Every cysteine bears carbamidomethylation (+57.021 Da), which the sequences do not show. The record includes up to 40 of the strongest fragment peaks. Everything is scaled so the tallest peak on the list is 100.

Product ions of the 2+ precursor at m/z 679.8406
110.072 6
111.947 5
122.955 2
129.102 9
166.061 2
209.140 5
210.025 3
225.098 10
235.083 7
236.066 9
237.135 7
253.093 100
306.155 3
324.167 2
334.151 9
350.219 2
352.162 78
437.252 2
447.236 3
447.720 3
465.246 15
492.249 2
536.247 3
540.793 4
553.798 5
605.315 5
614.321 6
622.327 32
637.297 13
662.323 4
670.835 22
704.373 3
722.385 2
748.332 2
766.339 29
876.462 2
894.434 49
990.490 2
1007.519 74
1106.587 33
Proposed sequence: DHVIKETTREM (almost certain, 99%)
Mass error: +0.5 ppm
Share of listed intensity explained: 92%
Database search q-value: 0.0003
Source protein: Mitochondrial carrier homolog 2 (MTCH2, Q9Y6C9)
Residues: 118-128
Species: Homo sapiens
Order taken from the database: T8-R9
Peaks accounted for:
Imm-H	110.072
internal HV-28	209.140
a2	225.098
b2-18	235.083
internal HV	237.135
b2	253.093
a3	324.167
b3-18	334.151
internal HVI	350.219
b3	352.162
a4	437.252
b4-18	447.236
y7^2	447.720
b4	465.246
y4	536.247
b9^2	540.793
y9^2	553.798
b10^2	605.315
y10^2	622.327
y5	637.297
precursor-18^2	670.835
b6-18	704.373
b6	722.385
y6-18	748.332
y6	766.339
y7	894.434
y8-17	990.490
y8	1007.519
y9	1106.587

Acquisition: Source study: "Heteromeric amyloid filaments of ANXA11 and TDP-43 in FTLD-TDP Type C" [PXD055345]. The sample analysed here came from Homo sapiens. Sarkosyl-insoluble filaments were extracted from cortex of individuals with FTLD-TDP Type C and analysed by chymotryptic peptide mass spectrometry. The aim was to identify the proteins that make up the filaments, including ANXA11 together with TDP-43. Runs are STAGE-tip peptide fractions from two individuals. Conditions of this sample: material: prefrontal cortex, sarkosyl-insoluble filament extract; clinical group: FTLD-TDP type C; extract: sarkosyl-insoluble, chymotrypsin digest; fraction: 1. The peptides result from digestion with chymotrypsin. Measured on Q Exactive Plus (HCD).